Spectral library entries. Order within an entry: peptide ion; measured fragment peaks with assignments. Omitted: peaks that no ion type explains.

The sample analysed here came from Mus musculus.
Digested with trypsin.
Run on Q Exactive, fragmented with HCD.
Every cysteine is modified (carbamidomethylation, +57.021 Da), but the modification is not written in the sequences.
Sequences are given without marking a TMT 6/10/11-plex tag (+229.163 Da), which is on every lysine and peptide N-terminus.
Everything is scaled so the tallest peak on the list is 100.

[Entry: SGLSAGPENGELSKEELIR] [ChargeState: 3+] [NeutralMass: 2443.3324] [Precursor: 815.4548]
112.087 ... 6 <imm R-NH3> | 158.093 ... 9 <y1-NH3>
175.119 ... 68 <y1> | 230.170 ... 100 <cleaved tag>
288.202 ... 6 <y2> | 289.207 ... 8 <a1>
317.202 ... 10 <b1> | 374.224 ... 18 <b2>
401.288 ... 17 <y3> | 459.314 ... 16 <a3>
487.308 ... 29 <b3> | 530.328 ... 12 <y4>
574.340 ... 30 <b4> | 608.878 ... 13 <y8²⁺>
617.385 ... 7 <a5> | 645.377 ... 22 <b5>
702.400 ... 32 <b6> | 758.929 ... 8 <y11²⁺>
809.782 ... 15 <precursor-NH3³⁺> | 871.978 ... 8 <y13²⁺>
900.497 ... 9 <y14²⁺> | 928.492 ... 9 <b8>
1022.534 ... 7 <b16²⁺> | 1023.037 ... 10 <b16²⁺ iso1>
1103.662 ... 6 <y7> | 1135.608 ... 7 <b18²⁺>
Probability correct: 0.99

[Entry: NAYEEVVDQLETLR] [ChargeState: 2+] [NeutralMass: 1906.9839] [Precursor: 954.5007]
101.071 ... 7 <imm Q> | 102.055 ... 5 <imm E>
136.076 ... 18 <imm Y> | 158.092 ... 11 <y1-NH3>
175.119 ... 49 <y1> | 187.144 ... 13 <TL-CO internal>
197.129 ... 6 <TL-H2O internal> | 215.139 ... 7 <TL internal>
230.170 ... 100 <cleaved tag> | 244.093 ... 10 <DQ internal>
259.092 ... 5 <EE internal> | 271.177 ... 7 <y2-NH3>
288.203 ... 14 <y2> | 316.218 ... 24 <a1>
344.213 ... 80 <b1> | 387.255 ... 34 <a2>
389.251 ... 26 <y3> | 415.250 ... 49 <b2>
550.319 ... 10 <a3> | 578.314 ... 25 <b3>
679.362 ... 8 <a4> | 707.356 ... 29 <b4>
741.424 ... 13 <y6-H2O> | 742.415 ... 14 <y6-NH3>
759.435 ... 49 <y6> | 808.403 ... 7 <a5>
836.398 ... 46 <b5> | 874.462 ... 6 <y7>
935.467 ... 30 <b6> | 945.988 ... 8 <precursor-NH3²⁺>
973.530 ... 8 <y8> | 1034.536 ... 13 <b7>
1072.597 ... 7 <y9> | 1149.563 ... 13 <b8>
1201.635 ... 6 <y10> | 1202.643 ... 6 <y10 iso1>
1493.752 ... 7 <y12> | 1494.755 ... 7 <y12 iso1>
Probability correct: 0.99

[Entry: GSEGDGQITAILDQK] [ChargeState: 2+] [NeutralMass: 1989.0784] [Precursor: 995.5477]
230.170 ... 100 <cleaved tag> | 259.197 ... 5 <a1>
287.192 ... 14 <b1> | 346.228 ... 9 <a2>
374.224 ... 11 <b2> | 376.276 ... 37 <y1>
475.272 ... 11 <a3> | 486.324 ... 12 <y2-H2O>
487.306 ... 28 <y2-NH3> | 503.266 ... 19 <b3>
504.334 ... 95 <y2> | 560.287 ... 7 <b4>
619.361 ... 18 <y3> | 657.308 ... 3 <b5-H2O>
675.314 ... 74 <b5> | 732.339 ... 8 <b6>
732.444 ... 18 <y4> | 832.401 ... 7 <a7>
842.383 ... 3 <b7-H2O> | 845.529 ... 9 <y5>
860.394 ... 31 <b7> | 916.567 ... 8 <y6>
945.479 ... 4 <a8> | 973.476 ... 15 <b8>
986.543 ... 3 <precursor-H2O²⁺> | 987.035 ... 7 <precursor-NH3²⁺>
1017.616 ... 11 <y7> | 1056.519 ... 5 <b9-H2O>
1074.525 ... 6 <b9> | 1127.557 ... 4 <b10-H2O>
1130.699 ... 4 <y8> | 1145.564 ... 10 <b10>
1258.646 ... 7 <b11> | 1315.780 ... 9 <y10>
1371.735 ... 3 <b12> | 1486.758 ... 10 <b13>
1487.763 ... 10 <b13 iso1>
Probability correct: 0.99

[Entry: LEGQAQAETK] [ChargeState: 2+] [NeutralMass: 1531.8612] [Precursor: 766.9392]
200.104 ... 2 <QA internal> | 230.170 ... 100 <cleaved tag>
315.260 ... 17 <a1> | 343.255 ... 27 <b1>
376.276 ... 23 <y1> | 444.303 ... 11 <a2>
472.298 ... 23 <b2> | 477.324 ... 27 <y2>
529.318 ... 10 <b3> | 588.359 ... 1 <y3-H2O>
606.365 ... 9 <y3> | 629.383 ... 8 <a4>
657.377 ... 21 <b4> | 677.403 ... 12 <y4>
728.416 ... 11 <b5> | 757.928 ... 1 <precursor-H2O²⁺>
758.429 ... 4 <precursor-NH3²⁺> | 758.932 ... 5 <precursor-NH3²⁺ iso1>
787.456 ... 1 <y5-H2O> | 788.439 ... 3 <y5-NH3>
805.462 ... 6 <y5> | 828.482 ... 2 <a6>
856.474 ... 14 <b6> | 876.499 ... 10 <y6>
927.512 ... 7 <b7> | 987.533 ... 2 <y7-NH3>
1028.555 ... 2 <a8> | 1056.555 ... 8 <b8>
1061.578 ... 7 <y8> | 1157.597 ... 3 <b9>
1172.615 ... 3 <y9-H2O> | 1190.621 ... 5 <y9>
Probability correct: 0.99